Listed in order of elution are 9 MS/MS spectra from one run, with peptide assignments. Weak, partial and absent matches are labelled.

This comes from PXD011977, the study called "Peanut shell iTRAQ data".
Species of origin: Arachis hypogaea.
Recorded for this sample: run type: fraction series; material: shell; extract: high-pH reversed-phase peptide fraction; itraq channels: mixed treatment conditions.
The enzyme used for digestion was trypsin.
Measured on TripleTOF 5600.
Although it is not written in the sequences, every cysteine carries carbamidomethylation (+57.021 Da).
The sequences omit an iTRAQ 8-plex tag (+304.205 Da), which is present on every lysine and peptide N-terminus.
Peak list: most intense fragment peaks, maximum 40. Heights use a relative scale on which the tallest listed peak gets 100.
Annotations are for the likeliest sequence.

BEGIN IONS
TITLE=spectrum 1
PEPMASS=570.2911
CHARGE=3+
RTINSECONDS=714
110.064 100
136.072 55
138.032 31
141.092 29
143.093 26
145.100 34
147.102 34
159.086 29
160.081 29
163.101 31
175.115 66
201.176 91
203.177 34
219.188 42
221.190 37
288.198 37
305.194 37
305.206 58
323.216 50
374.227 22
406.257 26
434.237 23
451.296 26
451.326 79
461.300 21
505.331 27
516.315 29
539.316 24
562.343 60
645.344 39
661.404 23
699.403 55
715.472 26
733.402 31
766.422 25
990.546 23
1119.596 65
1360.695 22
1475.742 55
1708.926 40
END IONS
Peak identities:
b1: 406.257
b2: 505.331
b3: 562.343
b4: 699.403
b7: 990.546
b10^2: 645.344
b11: 1360.695
b12: 1475.742
Best hit: TVGHAGYELGADASG (near certain, 99%)
PTMs: only the fixed ones; Formula: C66[13C]7H113N20[15N]O26

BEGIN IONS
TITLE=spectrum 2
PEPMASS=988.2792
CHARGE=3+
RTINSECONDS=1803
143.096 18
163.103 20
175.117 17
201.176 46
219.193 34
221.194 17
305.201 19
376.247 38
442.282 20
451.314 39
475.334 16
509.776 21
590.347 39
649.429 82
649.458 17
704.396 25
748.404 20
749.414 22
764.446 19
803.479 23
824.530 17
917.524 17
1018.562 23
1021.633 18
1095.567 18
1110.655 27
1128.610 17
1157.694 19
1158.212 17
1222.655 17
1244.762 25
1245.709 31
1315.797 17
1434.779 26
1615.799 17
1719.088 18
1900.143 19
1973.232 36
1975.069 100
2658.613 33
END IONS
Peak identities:
y1: 451.314
y3: 649.429
y4: 764.446
y10^2: 824.530
y11: 1719.088
y18^2: 1244.762
b1: 376.247
b3: 590.347
b4: 704.396
b5: 803.479
b6: 917.524
b7: 1018.562
b17^2: 1157.694
Best hit: AVN(deam)NVNTIIAPALIGKDPTK (very likely, 85%)
PTMs: deamidation on N3; Formula: C112[13C]21H228N33[15N]3O38

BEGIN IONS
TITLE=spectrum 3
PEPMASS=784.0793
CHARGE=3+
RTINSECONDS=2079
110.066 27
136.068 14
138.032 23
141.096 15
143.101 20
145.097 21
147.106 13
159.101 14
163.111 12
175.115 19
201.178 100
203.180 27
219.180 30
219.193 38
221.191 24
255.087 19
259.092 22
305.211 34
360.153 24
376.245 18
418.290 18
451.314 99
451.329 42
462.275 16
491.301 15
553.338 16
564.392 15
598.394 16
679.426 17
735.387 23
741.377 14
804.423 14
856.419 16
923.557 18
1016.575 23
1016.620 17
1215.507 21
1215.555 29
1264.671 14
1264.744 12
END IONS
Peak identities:
y1: 451.314
y2: 564.392
y3: 679.426
y5: 923.557
y5^2: 462.275
b1: 376.245
b4: 741.377
b8: 1215.507
int(PFD): 360.153
cleaved tag: 305.211
Best hit: ASYDDEN(deam)DLVPFDLK (toss-up, 40%); alternatively ASYDDENDLVPFDLK picked at isotope +1 (long shot, 35%)

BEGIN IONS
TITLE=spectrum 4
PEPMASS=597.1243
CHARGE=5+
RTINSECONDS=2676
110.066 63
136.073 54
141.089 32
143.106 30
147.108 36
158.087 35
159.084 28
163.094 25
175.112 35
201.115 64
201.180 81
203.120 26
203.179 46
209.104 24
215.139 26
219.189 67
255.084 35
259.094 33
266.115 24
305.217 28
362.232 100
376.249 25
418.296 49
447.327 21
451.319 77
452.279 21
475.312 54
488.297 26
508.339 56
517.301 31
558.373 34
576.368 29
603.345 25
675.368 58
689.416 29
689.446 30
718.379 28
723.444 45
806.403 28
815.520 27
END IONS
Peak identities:
y1: 451.319
y2: 508.339
b1: 362.232
b2: 475.312
b3: 576.368
b4: 723.444
a2: 447.327
Best hit: GITFFDTADFYGAHANEVLVGK picked at isotope +1 (toss-up, 50%); alternatively GITFFDTADFYGAHAN(deam)EVLVGK (long shot, 25%)

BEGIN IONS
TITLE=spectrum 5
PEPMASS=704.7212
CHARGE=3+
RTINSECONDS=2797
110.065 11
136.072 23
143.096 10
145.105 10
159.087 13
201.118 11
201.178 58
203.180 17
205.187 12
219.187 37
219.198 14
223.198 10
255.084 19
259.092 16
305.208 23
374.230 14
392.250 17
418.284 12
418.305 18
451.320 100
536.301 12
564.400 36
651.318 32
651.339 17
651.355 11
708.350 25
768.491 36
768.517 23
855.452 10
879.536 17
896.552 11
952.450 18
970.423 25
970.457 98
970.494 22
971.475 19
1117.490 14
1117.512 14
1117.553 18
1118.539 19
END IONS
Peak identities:
y1: 451.320
y2: 564.400
y4: 768.491
y5: 896.552
b1: 392.250
b3: 536.301
b4: 651.318
b5: 708.350
b7: 970.457
b8: 1117.512
y5-NH3: 879.536
b7-H2O: 952.450
Best hit: SGSN(deam)GFDFVQGFLK (near certain, 99%)
PTMs: deamidation on N4; Formula: C83[13C]14H146N22[15N]2O28

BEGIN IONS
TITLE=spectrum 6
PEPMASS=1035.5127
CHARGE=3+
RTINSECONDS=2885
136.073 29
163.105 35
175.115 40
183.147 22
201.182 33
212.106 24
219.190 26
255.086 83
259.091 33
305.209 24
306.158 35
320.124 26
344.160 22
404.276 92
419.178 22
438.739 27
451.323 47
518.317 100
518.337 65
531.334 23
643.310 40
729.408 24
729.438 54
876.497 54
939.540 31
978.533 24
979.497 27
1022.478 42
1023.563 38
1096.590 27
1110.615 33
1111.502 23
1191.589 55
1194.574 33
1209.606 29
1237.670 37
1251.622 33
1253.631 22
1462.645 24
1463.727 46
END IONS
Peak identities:
y1: 175.115
y17^2: 1022.478
b1: 404.276
b8: 1191.589
Best hit: VENQEGVMNFDDILRETDAFMVAR picked at isotope +1 (toss-up, 45%); alternatively VEN(deam)QEGVMNFDDILRETDAFMVAR (long shot, 5%)

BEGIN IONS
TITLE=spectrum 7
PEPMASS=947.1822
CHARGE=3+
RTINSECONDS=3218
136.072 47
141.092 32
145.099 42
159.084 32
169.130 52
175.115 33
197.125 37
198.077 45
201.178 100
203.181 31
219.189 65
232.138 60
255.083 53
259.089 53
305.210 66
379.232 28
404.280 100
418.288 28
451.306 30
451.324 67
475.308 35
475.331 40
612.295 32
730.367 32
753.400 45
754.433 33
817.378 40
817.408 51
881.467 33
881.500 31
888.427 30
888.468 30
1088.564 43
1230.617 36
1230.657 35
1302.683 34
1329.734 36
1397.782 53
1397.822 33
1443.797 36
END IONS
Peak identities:
y2: 232.138
y8: 817.378
y9: 888.427
b1: 404.280
b4: 753.400
b5: 881.467
b8: 1230.617
cleaved tag: 305.210
Best hit: VAYN(deam)QFSDVIPVISLAGINDADGR (very likely, 90%)
PTMs: deamidation on N4; Formula: C119[13C]7H199N32[15N]O41

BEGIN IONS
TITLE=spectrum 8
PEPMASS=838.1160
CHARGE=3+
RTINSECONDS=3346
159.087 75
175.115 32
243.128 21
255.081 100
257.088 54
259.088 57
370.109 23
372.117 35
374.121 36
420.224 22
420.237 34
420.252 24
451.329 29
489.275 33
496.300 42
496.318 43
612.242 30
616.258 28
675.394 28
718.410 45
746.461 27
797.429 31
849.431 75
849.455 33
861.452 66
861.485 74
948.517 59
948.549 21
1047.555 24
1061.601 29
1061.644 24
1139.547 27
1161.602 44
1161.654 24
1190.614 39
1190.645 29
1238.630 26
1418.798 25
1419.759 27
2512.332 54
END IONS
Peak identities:
y4: 496.300
y9: 1139.547
y10: 1238.630
b1: 420.237
b4: 675.394
b6: 861.452
b7: 1047.555
b8: 1161.602
Best hit: N(deam)GVVADWNIVDNIWDHALR (very likely, 90%)
PTMs: deamidation on N1; Formula: C106[13C]7H170N31[15N]O33

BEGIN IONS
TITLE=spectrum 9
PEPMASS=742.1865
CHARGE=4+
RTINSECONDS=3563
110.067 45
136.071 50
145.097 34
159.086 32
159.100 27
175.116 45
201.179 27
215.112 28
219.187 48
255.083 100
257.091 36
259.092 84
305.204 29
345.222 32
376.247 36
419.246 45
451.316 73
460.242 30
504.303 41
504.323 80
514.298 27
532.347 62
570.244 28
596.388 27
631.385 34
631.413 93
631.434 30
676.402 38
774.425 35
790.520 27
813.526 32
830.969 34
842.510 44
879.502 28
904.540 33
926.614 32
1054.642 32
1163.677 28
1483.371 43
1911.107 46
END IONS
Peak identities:
y1: 175.116
y3: 345.222
y4: 460.242
y13^2: 774.425
y14^2: 830.969
b1: 376.247
b2: 504.303
b5: 813.526
b6: 926.614
b7: 1054.642
y2-NH3: 215.112
Best hit: AQPVLLQHLLLAYVEQIDRDIGR picked at isotope +1 (likely, 80%); alternatively AQPVLLQHLLLAYVEQ(deam)IDRDIGR (long shot, 10%)